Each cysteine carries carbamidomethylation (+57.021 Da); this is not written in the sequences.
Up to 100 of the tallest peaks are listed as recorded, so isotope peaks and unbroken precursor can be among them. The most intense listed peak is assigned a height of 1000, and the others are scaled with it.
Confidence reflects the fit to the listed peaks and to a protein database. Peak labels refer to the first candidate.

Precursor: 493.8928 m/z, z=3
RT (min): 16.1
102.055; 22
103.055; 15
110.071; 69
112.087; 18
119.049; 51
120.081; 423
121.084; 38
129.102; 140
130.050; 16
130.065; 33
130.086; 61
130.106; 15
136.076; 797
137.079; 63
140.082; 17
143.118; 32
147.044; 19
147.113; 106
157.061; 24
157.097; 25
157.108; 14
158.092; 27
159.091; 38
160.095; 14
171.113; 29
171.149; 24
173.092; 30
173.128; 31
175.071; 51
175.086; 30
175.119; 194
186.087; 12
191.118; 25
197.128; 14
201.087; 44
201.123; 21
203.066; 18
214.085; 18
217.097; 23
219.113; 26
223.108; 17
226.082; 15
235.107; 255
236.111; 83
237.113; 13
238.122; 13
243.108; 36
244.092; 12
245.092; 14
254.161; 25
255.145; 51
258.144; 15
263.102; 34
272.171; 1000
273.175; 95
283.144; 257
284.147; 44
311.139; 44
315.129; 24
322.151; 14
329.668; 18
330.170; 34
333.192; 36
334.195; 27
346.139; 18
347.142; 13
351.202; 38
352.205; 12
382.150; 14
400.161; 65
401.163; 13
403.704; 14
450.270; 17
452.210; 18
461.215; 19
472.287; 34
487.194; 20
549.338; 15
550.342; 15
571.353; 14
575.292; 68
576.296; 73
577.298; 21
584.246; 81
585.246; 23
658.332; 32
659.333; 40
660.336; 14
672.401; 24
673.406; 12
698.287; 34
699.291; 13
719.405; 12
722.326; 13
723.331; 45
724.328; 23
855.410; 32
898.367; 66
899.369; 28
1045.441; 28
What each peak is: 102.055 [imm E]; 110.071 [imm H]; 112.087 [imm R-NH3]; 120.081 [imm F]; 121.084 [imm F+i]; 136.076 [imm Y]; 137.079 [imm Y+i]; 157.108 [y1-H2O]; 158.092 [y1-NH3]; 173.092 [internal AE-CO]; 175.119 [y1]; 191.118 [internal FA-CO]; 201.087 [internal AE]; 219.113 [internal FA]; 226.082 [internal EN-H2O]; 235.107 [internal FD-CO]; 236.111 [internal FD-CO+i]; 237.113 [internal FD-CO+2i]; 244.092 [internal EN]; 254.161 [y2-H2O]; 255.145 [y2-NH3]; 263.102 [internal FD]; 272.171 [y2]; 273.175 [y2+i]; 283.144 [a2]; 284.147 [a2+i]; 311.139 [b2]; 315.129 [internal AEN]; 322.151 [internal PSH]; 400.161 [internal HFD]; 401.163 [internal HFD+i]; 487.194 [internal SHFD]; 584.246 [internal PSHFD]; 585.246 [internal PSHFD+i]; 855.410 [y7]
Assignment: YFAENPSHFDPR (firm)
PTMs: none | Elemental formula: C68H90N18O20 | Error: -0.9 ppm | Intensity explained: 68% | Protein match: Fructose-bisphosphate aldolase (Cthe_0349, A3DCA8) | Protein positions: 270-281 | Stretches of unproven order: Y1-F2, A3-N5, P6-D10

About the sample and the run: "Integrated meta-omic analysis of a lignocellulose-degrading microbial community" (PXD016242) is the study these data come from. Proteins were subjected to digestion with trypsin. Spectra were recorded on Q Exactive using HCD fragmentation.